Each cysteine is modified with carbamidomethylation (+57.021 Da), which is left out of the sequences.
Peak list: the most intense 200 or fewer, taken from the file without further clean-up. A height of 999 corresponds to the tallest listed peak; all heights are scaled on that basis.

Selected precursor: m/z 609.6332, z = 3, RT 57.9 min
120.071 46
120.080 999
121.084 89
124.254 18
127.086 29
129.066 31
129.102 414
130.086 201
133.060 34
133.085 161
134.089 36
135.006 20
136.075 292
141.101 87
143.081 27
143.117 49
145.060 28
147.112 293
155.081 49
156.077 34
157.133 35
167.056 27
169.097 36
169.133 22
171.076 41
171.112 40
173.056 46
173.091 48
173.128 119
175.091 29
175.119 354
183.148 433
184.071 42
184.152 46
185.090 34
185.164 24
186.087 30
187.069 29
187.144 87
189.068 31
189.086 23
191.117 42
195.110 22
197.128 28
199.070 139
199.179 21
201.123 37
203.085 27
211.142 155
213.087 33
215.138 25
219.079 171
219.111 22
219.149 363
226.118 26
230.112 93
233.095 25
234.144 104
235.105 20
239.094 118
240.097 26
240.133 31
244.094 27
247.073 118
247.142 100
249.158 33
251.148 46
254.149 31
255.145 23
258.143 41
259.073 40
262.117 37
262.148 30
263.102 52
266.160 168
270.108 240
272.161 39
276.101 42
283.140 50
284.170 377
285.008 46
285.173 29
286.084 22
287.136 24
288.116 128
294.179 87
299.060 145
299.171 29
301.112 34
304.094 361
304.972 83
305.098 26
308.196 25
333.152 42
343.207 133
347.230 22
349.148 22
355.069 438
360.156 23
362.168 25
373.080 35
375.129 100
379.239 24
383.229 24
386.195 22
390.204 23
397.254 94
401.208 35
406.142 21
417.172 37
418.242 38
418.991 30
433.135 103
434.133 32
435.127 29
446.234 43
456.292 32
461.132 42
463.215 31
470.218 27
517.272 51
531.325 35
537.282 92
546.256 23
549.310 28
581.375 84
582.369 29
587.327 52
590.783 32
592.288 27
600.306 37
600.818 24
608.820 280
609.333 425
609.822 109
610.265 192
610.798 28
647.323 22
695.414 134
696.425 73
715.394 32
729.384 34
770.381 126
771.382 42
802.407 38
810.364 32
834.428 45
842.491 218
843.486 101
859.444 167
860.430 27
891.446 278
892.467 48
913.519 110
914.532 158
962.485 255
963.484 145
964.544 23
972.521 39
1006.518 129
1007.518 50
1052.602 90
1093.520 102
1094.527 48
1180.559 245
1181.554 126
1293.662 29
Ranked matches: {"VFDTALSMAGSSELKDR": 0.99}
Mods: none
Mass error: -5.6 ppm
Backbone bonds with an ion: 12 of 16
Precursor neutral mass: 1825.878 Da
Annotated peaks: Imm-F 120.080 | a_2 219.149 | y_1 175.119 | y_8 891.446 | y_9 962.485 | y_11 1180.559 | internal DTA-H2O 270.108 | y_4^2 266.160 | y_9 M+1 963.484 | internal DTA 288.116 | y_11 M+1 1181.554 | y_10 1093.520 | b_2 247.142 | Imm-F M+1 121.084 | y_10 M+1 1094.527 | y_7 834.428 | y_8^2 446.234 | internal ALS 272.161 | y_3 418.242 | y_4 531.325 | y_3-NH3 401.208 | y_6-H2O 729.384 | y_11^2 590.783 | b_4 463.215 | internal ALS-H2O 254.149 | y_12 1293.662 | b_3 362.168 | y_12^2 647.323
Likely interfering peptide: DGMAFNALIHK [z=2] - y_1 147.112 | b_2 173.056 | y_2 284.170 | b_3 304.094 | y_3 397.254 | y_5 581.375 | y_6 695.414 | y_7 842.491 | y_8 913.519

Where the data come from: Biological source: Mus musculus. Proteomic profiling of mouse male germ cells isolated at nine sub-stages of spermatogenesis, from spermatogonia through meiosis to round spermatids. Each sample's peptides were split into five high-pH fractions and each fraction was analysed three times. Sample conditions: material: male germ cells; fraction: fraction 3. The sample was digested using trypsin. For these measurements the instrument was Q Exactive HF and fragmentation was done by HCD.